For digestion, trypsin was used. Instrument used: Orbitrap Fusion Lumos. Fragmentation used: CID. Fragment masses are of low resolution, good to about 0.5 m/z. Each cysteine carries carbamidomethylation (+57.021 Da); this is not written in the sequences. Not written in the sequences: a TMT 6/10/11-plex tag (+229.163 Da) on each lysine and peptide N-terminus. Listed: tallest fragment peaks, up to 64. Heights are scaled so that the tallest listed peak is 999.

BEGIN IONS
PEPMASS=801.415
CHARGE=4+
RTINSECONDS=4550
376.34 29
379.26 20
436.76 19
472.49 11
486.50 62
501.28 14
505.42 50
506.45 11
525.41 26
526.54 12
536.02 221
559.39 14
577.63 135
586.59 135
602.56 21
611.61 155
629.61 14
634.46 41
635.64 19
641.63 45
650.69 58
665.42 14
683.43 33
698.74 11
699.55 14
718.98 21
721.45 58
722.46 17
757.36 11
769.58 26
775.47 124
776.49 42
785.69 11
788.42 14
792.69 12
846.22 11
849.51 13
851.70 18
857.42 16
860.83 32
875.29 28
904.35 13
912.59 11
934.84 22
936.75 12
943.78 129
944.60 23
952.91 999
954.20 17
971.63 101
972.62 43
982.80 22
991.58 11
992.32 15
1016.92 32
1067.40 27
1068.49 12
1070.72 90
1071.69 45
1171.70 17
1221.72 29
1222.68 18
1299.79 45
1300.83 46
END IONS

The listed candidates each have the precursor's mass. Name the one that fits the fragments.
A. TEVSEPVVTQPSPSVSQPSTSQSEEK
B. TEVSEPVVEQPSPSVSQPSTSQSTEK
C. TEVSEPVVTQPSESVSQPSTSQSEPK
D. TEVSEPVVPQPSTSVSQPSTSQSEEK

It is A, TEVSEPVVTQPSPSVSQPSTSQSEEK. For the b and y ions, the match counts are 20 for A, 8 for B, 13 for C and 15 for D.

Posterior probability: 99%
Ion assignments:
952.91  y16++
536.02  b8++
611.61  y9++
586.59  b9++
943.78  y16-H2O++
775.47  b5+
971.63  b7+
1070.72  b8+
721.45  y4+
505.42  y2+
1300.83  b10+ M+1
1299.79  b10+
1071.69  b8+ M+1
972.62  b7+ M+1
776.49  b5+ M+1
634.46  y3+
1221.72  y9+
376.34  y1+
1067.40  y18++
982.80  b17-H2O++
718.98  y11++
635.64  y3+ M+1
1222.68  y9+ M+1
722.46  y4+ M+1
506.45  y2+ M+1